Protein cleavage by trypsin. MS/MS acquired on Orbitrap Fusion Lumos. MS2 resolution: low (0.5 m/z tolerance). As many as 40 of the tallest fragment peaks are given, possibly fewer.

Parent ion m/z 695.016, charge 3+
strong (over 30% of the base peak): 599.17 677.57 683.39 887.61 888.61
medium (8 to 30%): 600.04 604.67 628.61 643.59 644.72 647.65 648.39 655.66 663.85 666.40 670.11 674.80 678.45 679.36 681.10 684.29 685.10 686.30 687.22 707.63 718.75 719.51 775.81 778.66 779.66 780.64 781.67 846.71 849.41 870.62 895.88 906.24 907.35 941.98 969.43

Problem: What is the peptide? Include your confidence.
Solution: {"SNAGGHSYLPPSHASVQVFK": "99%"}

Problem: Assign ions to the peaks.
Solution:
* 599.17 = y11++
* 887.61 = b9
* 888.61 = b9 iso1
* 906.24 = y17++
* 780.64 = y14++
* 655.66 = y12++